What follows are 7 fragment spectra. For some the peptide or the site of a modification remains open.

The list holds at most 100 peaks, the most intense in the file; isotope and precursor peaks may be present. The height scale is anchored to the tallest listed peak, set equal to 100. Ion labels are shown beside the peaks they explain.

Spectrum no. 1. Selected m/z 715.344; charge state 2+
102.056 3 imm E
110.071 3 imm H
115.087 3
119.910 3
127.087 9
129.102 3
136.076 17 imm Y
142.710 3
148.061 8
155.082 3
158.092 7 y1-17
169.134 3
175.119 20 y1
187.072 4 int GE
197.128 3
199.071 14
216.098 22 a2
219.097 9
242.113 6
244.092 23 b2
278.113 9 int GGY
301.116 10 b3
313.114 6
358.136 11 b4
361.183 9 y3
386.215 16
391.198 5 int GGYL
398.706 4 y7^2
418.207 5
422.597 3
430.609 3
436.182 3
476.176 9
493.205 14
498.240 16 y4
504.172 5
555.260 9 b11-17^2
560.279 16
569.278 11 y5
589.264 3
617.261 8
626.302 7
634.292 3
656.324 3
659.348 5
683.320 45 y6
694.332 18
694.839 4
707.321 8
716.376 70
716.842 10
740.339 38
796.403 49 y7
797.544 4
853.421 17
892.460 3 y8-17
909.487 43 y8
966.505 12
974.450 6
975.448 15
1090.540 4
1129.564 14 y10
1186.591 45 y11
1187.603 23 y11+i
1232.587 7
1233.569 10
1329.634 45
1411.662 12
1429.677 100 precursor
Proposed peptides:
#1 GE[Carbamidomethyl]GGYLINAHGER, probability 65%
#2 [Carbamidomethyl]-GEGGYLINAHGER, probability 10%
#3 none of these, probability 25%
The site of the modification is ambiguous.

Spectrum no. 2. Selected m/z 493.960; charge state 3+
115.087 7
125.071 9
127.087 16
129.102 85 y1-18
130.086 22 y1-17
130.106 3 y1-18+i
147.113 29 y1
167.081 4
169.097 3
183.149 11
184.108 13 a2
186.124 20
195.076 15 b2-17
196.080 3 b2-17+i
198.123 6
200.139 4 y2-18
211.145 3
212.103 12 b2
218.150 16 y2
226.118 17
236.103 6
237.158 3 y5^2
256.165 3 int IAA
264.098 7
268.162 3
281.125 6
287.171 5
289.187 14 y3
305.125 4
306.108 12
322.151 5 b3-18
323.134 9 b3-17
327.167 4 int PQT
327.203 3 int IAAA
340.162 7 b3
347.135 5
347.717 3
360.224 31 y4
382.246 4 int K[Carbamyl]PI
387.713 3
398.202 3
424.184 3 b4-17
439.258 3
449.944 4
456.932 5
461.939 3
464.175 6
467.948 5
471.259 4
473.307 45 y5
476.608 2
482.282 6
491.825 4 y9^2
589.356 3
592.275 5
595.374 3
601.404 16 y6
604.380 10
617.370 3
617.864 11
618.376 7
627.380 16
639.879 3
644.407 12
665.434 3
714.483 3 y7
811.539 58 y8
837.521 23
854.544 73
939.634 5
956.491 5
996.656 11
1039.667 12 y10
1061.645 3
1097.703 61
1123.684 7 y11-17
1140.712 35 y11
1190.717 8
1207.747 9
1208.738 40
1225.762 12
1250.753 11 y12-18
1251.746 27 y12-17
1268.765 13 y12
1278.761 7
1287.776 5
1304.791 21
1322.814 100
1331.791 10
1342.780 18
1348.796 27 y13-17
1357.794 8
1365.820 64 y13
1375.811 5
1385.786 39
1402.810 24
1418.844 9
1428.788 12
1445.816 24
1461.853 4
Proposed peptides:
#1 NPQTGK[Carbamyl]PIKIAAAK, probability 50%
#2 NPQTGKPIK[Carbamyl]IAAAK, probability 35%
#3 none of these, probability 15%
The site of the modification is ambiguous.

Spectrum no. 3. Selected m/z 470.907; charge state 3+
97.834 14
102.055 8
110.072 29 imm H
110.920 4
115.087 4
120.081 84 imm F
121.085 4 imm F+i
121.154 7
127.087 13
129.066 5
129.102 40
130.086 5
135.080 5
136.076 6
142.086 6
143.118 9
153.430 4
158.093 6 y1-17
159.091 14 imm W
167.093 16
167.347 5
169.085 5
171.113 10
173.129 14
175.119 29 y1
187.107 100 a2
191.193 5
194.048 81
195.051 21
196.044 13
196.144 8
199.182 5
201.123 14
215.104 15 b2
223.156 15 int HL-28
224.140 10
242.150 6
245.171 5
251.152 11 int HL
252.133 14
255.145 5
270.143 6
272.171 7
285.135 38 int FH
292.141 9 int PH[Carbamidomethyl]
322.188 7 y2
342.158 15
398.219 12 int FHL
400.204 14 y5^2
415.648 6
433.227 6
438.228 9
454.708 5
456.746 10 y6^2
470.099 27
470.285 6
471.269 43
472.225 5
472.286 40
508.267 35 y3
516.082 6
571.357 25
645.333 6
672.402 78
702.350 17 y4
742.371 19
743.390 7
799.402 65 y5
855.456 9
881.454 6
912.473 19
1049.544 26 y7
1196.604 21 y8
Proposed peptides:
#1 DVFHLPH[Carbamidomethyl]WFR, probability 75%
#2 none of these, probability 25%

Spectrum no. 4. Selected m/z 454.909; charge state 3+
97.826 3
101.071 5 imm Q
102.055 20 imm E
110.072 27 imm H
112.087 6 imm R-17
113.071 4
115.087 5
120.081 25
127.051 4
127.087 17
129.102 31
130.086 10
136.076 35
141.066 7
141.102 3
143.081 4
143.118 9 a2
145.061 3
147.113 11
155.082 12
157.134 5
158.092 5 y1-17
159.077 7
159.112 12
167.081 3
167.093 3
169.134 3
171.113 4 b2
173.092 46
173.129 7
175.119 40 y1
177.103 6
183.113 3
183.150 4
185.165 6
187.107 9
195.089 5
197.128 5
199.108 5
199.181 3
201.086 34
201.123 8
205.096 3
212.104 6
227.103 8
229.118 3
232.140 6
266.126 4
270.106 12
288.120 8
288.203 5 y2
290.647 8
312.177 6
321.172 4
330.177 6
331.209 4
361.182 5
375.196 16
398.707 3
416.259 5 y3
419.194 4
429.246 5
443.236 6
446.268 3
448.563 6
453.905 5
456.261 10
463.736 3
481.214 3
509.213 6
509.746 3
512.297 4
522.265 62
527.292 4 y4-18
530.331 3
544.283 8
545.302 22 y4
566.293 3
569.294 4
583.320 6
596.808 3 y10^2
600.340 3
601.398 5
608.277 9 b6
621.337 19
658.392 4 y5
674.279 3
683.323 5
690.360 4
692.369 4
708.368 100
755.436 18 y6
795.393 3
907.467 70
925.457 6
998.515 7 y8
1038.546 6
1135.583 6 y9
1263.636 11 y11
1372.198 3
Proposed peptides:
#1 VAGHGE[Carbamidomethyl]PLEQLR, probability 60%
#2 VAGH[Carbamidomethyl]GEPLEQLR, probability 15%
#3 none of these, probability 25%
The site of the modification is ambiguous.

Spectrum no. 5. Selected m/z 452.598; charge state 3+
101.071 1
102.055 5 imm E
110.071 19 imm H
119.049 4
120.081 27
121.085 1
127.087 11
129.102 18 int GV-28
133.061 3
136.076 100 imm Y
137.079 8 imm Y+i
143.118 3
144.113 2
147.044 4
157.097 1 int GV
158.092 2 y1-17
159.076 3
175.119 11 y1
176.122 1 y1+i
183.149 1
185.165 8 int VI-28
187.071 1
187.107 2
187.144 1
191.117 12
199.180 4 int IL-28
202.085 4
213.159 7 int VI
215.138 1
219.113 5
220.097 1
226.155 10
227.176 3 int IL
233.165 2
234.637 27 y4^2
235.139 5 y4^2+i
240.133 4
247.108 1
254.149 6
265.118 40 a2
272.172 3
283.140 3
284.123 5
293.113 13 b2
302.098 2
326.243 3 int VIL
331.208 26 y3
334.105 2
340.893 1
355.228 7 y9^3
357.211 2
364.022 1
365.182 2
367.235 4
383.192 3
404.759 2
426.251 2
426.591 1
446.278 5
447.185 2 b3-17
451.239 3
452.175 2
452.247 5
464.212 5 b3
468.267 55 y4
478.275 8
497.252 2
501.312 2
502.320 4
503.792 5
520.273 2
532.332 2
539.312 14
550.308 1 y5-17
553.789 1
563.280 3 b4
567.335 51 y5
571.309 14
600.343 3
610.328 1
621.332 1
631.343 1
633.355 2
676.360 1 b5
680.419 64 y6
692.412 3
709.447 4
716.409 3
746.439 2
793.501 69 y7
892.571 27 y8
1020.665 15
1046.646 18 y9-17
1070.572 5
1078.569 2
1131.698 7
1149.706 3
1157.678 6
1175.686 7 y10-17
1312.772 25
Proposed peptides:
#1 YEK[Carbamyl]VILVHGVR, probability 90%

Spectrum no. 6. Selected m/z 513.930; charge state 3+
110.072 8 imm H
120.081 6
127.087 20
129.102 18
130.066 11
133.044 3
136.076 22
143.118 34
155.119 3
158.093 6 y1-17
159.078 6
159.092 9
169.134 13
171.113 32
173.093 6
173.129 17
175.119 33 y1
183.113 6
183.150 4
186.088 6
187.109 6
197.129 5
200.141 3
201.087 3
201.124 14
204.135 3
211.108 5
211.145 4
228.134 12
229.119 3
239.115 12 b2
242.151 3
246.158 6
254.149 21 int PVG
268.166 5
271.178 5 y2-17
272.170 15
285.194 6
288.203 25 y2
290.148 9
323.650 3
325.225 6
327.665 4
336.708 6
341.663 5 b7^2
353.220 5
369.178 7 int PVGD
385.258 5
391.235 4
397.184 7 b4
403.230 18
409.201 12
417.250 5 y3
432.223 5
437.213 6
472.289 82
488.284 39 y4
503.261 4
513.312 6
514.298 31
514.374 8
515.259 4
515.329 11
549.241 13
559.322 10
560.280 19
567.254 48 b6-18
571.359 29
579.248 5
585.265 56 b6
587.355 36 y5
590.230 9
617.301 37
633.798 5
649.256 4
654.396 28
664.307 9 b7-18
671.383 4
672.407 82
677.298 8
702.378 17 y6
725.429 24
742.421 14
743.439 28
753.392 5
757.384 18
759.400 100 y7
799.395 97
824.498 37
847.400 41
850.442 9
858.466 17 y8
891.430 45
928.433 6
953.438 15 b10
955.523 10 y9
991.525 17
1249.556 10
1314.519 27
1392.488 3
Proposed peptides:
#1 THGTSTPVGDVAEIR, probability 99%

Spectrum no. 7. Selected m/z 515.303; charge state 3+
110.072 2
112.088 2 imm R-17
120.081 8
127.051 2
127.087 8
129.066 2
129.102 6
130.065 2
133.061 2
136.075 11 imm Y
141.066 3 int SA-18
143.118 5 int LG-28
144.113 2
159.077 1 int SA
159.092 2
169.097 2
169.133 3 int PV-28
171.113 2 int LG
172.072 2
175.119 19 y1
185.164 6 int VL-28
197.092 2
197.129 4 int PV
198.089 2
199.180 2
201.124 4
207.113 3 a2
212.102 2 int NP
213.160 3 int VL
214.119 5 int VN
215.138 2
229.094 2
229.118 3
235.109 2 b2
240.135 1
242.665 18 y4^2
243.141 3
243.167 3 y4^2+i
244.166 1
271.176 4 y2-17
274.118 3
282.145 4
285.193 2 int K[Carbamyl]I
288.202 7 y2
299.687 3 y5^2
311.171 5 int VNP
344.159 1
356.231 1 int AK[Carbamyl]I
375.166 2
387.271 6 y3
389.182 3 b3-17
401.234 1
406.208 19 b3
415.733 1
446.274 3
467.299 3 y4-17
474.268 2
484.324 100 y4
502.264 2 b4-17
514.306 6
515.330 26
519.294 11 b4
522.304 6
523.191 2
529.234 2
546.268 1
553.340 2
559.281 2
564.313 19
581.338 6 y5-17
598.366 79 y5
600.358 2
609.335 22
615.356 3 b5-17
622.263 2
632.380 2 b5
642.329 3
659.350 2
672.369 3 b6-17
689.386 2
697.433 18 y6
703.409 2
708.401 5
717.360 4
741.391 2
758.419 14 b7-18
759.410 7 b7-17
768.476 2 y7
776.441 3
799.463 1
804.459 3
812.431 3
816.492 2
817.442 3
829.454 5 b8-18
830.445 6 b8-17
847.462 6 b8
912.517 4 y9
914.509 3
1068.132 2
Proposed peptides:
#1 YAK[Carbamyl]ILGSAVNPVLR, probability 75%
#2 [Carbamyl]-YAKILGSAVNPVLR, probability 15%
The site of the modification is ambiguous.

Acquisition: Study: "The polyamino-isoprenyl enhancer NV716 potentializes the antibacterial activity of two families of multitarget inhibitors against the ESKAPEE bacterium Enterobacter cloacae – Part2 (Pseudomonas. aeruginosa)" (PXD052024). Derived from Pseudomonas aeruginosa BWHPSA046. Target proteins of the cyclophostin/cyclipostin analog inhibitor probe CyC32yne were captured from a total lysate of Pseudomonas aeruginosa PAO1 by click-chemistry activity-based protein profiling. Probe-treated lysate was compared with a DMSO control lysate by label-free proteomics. The proteins underwent trypsin digestion. The mass spectrometer used for acquisition was Q Exactive Plus. Multiply charged fragments may be listed at their singly charged m/z, since the data were charge-deconvoluted.